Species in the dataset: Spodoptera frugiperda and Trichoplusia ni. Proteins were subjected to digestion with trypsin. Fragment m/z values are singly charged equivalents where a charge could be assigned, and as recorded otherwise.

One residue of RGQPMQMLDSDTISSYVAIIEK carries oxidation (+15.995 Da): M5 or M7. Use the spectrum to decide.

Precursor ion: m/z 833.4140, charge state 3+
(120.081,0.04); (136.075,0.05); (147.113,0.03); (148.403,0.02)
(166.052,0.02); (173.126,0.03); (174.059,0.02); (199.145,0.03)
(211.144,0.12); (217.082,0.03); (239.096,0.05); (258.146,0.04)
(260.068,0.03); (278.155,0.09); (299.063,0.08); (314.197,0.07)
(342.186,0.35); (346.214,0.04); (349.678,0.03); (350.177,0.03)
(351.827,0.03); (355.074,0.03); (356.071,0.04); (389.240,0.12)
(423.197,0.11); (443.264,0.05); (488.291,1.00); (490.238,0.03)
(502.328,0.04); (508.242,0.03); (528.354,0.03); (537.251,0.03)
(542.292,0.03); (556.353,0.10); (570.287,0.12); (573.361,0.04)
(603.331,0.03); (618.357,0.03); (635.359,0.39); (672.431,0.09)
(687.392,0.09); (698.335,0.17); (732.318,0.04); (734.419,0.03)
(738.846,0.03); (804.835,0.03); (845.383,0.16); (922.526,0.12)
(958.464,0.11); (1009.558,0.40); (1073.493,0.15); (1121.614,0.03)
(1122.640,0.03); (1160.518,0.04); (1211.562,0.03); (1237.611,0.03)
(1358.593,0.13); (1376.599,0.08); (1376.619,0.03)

It sits on M7: RGQPMQM[+15.9949]LDSDTISSYVAIIEK. The site that agrees with b6^2 at 349.678, b5 at 570.287 and b6 at 698.335 is M7 and not M5.

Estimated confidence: high
Identified fragments: 136.075: Imm-Y, 147.113: y1, 217.082: internal-DT, 258.146: y2-H2O, 314.197: a3, 342.186: b3, 349.678: b6^2, 389.240: y3, 423.197: b7^2, 502.328: y4, 537.251: b9^2, 542.292: a5, 570.287: b5, 573.361: y5, 603.331: y11-H2O^2, 672.431: y6, 698.335: b6, 845.383: b7, 922.526: y8, 958.464: b8, 1009.558: y9, 1073.493: b9, 1122.640: y10, 1160.518: b10, 1358.593: b12-H2O, 1376.599: b12